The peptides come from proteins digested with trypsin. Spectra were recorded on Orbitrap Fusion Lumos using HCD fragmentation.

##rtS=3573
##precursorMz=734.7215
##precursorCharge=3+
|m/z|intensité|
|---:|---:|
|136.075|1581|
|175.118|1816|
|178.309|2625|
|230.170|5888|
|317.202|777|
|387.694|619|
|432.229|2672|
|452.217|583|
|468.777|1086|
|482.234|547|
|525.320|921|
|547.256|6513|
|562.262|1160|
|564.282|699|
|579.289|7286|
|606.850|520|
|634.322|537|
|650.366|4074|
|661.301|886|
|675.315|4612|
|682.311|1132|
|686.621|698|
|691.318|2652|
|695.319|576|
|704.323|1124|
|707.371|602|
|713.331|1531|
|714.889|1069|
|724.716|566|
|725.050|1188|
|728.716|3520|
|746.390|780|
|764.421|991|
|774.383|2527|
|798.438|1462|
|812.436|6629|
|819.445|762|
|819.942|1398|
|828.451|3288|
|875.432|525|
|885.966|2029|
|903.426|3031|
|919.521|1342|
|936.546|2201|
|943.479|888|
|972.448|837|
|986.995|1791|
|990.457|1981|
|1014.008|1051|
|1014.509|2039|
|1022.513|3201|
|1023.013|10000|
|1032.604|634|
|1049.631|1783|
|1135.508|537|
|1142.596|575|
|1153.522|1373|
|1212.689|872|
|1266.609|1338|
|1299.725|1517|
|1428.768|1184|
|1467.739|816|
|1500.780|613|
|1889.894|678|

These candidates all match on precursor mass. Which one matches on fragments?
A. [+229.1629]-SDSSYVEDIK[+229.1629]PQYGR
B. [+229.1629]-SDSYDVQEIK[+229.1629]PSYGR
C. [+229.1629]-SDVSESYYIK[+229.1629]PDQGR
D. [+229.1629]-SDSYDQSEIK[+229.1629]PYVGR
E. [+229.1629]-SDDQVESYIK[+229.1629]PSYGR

E, namely [+229.1629]-SDDQVESYIK[+229.1629]PSYGR. Ion matches (b and y): 6 for A, 16 for B, 6 for C, 7 for D and 27 for E.

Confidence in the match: firm, 99%
Identified fragments: 175.12: y1, 482.23: y4, 579.29: y5, 936.55: y6, 468.78: y6^2, 1049.63: y7, 525.32: y7^2, 1212.69: y8, 606.85: y8^2, 1299.73: y9, 650.37: y9^2, 1428.77: y10, 714.89: y10^2, 764.42: y11^2, 828.45: y12^2, 885.97: y13^2, 943.48: y14^2, 317.20: b1, 432.23: b2, 547.26: b3, 675.32: b4, 774.38: b5, 903.43: b6, 990.46: b7, 1153.52: b8, 1266.61: b9, 812.44: b10^2, 562.26: y5-NH3, 919.52: y6-NH3, 1032.60: y7-NH3, 819.45: y12-H2O^2, 819.94: y12-NH3^2, 972.45: b7-H2O, 1135.51: b8-H2O, 746.39: a5, 875.43: a6, 728.72: p-H2O^3, 136.08: imm Y, 230.17: tag ion